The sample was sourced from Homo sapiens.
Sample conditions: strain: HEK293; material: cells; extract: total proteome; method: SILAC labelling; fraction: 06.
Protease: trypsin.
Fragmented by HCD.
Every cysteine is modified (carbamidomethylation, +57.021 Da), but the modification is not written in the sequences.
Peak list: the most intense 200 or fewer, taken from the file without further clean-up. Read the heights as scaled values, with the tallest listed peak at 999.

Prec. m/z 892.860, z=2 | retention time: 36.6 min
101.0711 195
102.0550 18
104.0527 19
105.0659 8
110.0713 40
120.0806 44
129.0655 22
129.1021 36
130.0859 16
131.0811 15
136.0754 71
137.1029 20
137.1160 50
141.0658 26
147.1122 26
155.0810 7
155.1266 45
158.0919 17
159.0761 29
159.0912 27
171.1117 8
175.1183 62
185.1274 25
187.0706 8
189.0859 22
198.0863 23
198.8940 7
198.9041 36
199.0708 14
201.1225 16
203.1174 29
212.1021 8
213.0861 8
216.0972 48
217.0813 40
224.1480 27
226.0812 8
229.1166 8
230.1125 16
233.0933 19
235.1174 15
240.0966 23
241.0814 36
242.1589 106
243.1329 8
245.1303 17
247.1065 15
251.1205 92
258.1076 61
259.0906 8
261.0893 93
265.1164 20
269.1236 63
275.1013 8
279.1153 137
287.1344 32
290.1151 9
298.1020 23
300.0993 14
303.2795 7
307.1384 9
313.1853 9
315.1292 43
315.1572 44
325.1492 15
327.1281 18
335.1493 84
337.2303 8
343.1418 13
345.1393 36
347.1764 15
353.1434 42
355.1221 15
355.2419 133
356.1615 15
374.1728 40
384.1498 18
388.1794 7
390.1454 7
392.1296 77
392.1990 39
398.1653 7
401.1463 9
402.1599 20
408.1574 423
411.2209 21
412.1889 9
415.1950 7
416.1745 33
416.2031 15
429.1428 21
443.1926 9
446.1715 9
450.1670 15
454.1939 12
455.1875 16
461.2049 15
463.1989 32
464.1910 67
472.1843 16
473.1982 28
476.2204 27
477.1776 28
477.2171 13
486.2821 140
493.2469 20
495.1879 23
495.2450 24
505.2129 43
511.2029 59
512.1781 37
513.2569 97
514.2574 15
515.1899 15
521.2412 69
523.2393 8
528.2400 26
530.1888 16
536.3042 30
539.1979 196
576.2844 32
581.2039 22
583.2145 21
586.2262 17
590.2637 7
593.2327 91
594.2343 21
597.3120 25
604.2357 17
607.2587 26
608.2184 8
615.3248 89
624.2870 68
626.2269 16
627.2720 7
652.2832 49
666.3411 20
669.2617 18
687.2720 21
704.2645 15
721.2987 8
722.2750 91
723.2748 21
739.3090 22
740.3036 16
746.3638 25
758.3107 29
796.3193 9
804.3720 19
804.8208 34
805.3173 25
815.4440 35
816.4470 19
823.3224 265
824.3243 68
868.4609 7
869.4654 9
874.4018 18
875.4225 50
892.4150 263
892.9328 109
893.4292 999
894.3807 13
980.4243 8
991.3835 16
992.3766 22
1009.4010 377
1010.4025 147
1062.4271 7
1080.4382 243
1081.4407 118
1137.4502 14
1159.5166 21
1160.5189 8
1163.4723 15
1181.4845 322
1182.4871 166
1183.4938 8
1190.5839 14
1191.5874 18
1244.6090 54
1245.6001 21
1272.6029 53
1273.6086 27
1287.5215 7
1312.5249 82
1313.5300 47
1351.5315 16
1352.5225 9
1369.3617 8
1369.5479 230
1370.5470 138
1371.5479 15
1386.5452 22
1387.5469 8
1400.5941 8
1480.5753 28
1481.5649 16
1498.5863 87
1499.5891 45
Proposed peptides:
1. ASQEGMTAWTEEECR [0.99]
Modifications: only the fixed ones
Theoretical neutral mass: 1783.7141 Da
Source protein: Mesoderm induction early response protein 3 (MIER3, Q7Z3K6)
Location: 274-288
Neutral mass: 1783.705 Da
Fragment ions: 101.0711 (imm(Q)), 102.0550 (imm(E)), 104.0527 (imm(M)), 131.0811 (a2), 141.0658 (b2-H2O), 158.0919 (y1-NH3), 159.0761 (b2), 159.0912 (imm(W)), 175.1183 (y1), 269.1236 (b3-H2O), 287.1344 (b3), 290.1151 (internal GMT), 315.1292 (internal QEG), 327.1281 (internal SQE-H2O), 335.1493 (y2), 345.1393 (internal SQE), 388.1794 (a4), 398.1653 (b4-H2O), 402.1599 (internal SQEG), 416.1745 (b4), 446.1715 (internal QEGM), 455.1875 (b5-H2O), 464.1910 (y3), 473.1982 (b5), 586.2262 (b6-H2O), 593.2327 (y4), 594.2343 (y4 13C), 604.2357 (b6), 687.2720 (b7-H2O), 704.2645 (y5-H2O), 722.2750 (y5), 723.2748 (y5 13C), 758.3107 (b8-H2O), 804.8208 (y13-H2O 2+), 805.3173 (y13-H2O 2+ 13C), 823.3224 (y6), 824.3243 (y6 13C), 991.3835 (y7-H2O), 992.3766 (y7-NH3), 1009.4010 (y7), 1010.4025 (y7 13C), 1062.4271 (y8-H2O), 1080.4382 (y8), 1081.4407 (y8 13C), 1163.4723 (y9-H2O), 1181.4845 (y9), 1182.4871 (y9 13C), 1183.4938 (y9 13C2), 1312.5249 (y10), 1313.5300 (y10 13C), 1351.5315 (y11-H2O), 1369.5479 (y11), 1370.5470 (y11 13C), 1371.5479 (y11 13C2), 1480.5753 (y12-H2O), 1498.5863 (y12), 1499.5891 (y12 13C)